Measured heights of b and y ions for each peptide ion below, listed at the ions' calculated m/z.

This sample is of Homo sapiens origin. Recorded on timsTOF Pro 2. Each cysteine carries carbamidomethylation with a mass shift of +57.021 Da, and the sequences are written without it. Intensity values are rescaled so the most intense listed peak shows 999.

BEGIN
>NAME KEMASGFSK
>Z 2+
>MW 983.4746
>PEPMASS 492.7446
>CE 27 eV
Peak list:
'856.387': 999 y8+,
'525.267': 959 y5+,
'727.344': 711 y7+,
'838.376': 583 b8+,
'438.235': 577 y4+,
'389.185': 563 b3+,
'596.304': 523 y6+,
'547.254': 490 b5+,
'460.222': 416 b4+,
'604.276': 396 b6+,
'381.213': 335 y3+,
'751.344': 174 b7+
END

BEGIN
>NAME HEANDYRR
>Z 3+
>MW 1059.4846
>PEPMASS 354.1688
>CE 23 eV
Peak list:
'462.220': 999 y7++,
'247.645': 706 y3++,
'452.189': 526 b4+,
'338.146': 480 b3+,
'609.310': 455 y4+,
'567.216': 392 b5+,
'305.159': 371 y4++,
'362.180': 335 y5++,
'494.283': 325 y3+,
'397.699': 318 y6++,
'794.390': 318 y6+,
'267.109': 254 b2+,
'331.220': 176 y2+,
'723.353': 138 y5+
END

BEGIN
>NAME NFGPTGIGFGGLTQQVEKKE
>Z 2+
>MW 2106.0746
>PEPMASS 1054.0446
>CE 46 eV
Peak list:
'319.140': 999 b3+,
'1159.632': 734 y10+,
'632.361': 718 y5+,
'404.250': 702 y3+,
'1216.653': 671 y11+,
'533.293': 593 y4+,
'888.479': 593 y7+,
'687.346': 437 b7+,
'1118.563': 437 b12+,
'574.262': 375 b6+,
'1102.610': 172 y9+
END

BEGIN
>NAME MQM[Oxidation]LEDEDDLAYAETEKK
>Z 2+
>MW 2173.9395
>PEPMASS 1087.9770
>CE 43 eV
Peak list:
'634.341': 999 y5+,
'1052.562': 660 y9+,
'705.378': 628 y6+,
'939.478': 580 y8+,
'1123.392': 564 b9+,
'1167.589': 500 y10+,
'764.295': 403 b6+,
'260.106': 387 b2+,
'1411.659': 387 y12+,
'868.441': 193 y7+
END

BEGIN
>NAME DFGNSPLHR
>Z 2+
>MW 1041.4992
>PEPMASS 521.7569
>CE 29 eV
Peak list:
'780.411': 999 y7+,
'522.315': 603 y4+,
'609.347': 426 y5+,
'723.390': 259 y6+,
'312.178': 159 y2+,
'263.103': 117 b2+,
'425.262': 62 y3+,
'521.199': 58 b5+,
'618.252': 53 b6+,
'434.167': 52 b4+,
'868.395': 39 b8+,
'731.336': 37 b7+,
'927.480': 26 y8+,
'320.124': 16 b3+
END

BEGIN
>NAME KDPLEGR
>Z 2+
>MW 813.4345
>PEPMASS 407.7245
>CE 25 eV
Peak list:
'571.320': 999 y5+,
'686.347': 367 y6+,
'474.267': 224 y4+,
'361.183': 102 y3+,
'244.129': 39 b2+,
'232.140': 30 y2+,
'583.309': 20 b5+,
'640.330': 18 b6+
END

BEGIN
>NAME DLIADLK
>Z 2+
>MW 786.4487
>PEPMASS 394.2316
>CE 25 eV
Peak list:
'559.345': 999 y5+,
'446.261': 724 y4+,
'260.197': 185 y2+,
'229.118': 95 b2+,
'413.239': 86 b4+,
'672.429': 48 y6+,
'375.224': 37 y3+
END

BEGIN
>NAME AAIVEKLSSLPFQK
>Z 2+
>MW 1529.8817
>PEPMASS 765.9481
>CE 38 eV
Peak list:
'519.293': 999 y4+,
'719.409': 785 y6+,
'612.372': 532 b6+,
'806.441': 485 y7+,
'355.234': 402 b4+,
'256.166': 373 b3+,
'725.456': 366 b7+,
'422.240': 293 y3+,
'1047.620': 286 y9+,
'1012.604': 250 b10+,
'275.171': 239 y2+,
'1109.656': 224 b11+,
'899.520': 217 b9+,
'484.277': 210 b5+,
'919.525': 195 y8+,
'1384.783': 185 b13+,
'1176.662': 174 y10+,
'1275.731': 170 y11+,
'632.377': 123 y5+,
'812.488': 105 b8+,
'1388.815': 83 y12+,
'1256.725': 36 b12+
END

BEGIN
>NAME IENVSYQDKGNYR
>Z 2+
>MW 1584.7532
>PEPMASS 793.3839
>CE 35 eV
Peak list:
'880.427': 999 y7+,
'834.399': 947 b7+,
'357.177': 791 b3+,
'509.247': 791 y4+,
'637.342': 714 y5+,
'456.245': 636 b4+,
'1130.522': 558 y9+,
'543.277': 441 b5+,
'1043.490': 350 y8+,
'1077.521': 350 b9+,
'1343.634': 285 y11+,
'949.426': 169 b8+,
'752.369': 143 y6+
END

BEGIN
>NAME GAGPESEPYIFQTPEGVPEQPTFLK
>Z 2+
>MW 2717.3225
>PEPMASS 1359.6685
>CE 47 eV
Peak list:
'1148.526': 999 b11+,
'1276.584': 575 b12+,
'605.366': 275 y5+,
'959.520': 275 y8+,
'1001.457': 275 b10+
END

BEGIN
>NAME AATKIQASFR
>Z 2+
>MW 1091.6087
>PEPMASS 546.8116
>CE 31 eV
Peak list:
'480.257': 999 y4+,
'721.399': 775 y6+,
'485.308': 500 b5+,
'608.315': 397 y5+,
'613.367': 301 b6+,
'684.404': 243 b7+,
'849.494': 243 y7+,
'244.129': 237 b3+,
'950.542': 128 y8+,
'372.224': 70 b4+
END

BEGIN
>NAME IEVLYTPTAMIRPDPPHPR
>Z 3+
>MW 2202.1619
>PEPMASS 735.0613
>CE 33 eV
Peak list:
'793.417': 999 y14++,
'742.893': 970 y13++,
'874.949': 819 y15++,
'603.336': 646 y5+,
'455.286': 474 b4+,
'931.491': 444 y16++,
'342.202': 341 b3+,
'719.397': 309 b6+,
'409.231': 290 y3+,
'694.367': 231 y12++,
'408.212': 217 y7++,
'1045.546': 198 y18++,
'988.535': 191 b9+,
'981.025': 176 y17++,
'618.350': 173 b5+,
'743.410': 162 b13++,
'243.134': 151 b2+
END